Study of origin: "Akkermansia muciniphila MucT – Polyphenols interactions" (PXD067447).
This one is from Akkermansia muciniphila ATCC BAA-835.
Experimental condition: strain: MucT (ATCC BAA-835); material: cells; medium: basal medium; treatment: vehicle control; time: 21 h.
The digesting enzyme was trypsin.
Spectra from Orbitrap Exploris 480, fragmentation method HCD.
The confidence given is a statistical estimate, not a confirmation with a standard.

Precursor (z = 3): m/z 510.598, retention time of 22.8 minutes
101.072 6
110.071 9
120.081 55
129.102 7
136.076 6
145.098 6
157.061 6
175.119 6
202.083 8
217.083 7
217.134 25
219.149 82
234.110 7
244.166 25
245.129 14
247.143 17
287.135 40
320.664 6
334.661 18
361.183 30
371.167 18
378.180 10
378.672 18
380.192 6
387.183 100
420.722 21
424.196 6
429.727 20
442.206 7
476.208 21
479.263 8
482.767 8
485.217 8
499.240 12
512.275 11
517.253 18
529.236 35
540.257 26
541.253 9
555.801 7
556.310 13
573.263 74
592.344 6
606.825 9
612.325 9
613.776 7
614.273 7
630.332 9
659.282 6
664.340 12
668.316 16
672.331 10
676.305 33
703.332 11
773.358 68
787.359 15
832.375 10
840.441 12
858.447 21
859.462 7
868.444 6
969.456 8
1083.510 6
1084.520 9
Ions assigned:
y1 +R 175.119
y3 +GE 361.183
y4 +D 476.208
y5 +P 573.263
y5^2 287.135
y6 +V 672.331
y7 +D 787.359
b3 +EHI 380.192
b4 +H 517.253
b5 +I 630.332
b7 +LD 858.447
b7^2 429.727
b8^2 +V 479.263
b4-H2O 499.240
b5-H2O 612.325
b7-H2O 840.441
b7-H2O^2 420.722
immonium H 110.071
Candidates, best first:
1. EHIHILDVPDGER [possible]
2. EHIHLLDVPDGER [possible]
The sequence fits with Ile and with Leu.
Apparently also in the isolation window: FVPFSAHQS, charge 2, m/z 510.25; its peaks: y2 234.110, b2 247.143, y3 371.167, y4 442.206, y5 529.236, y6 676.305, y7 773.358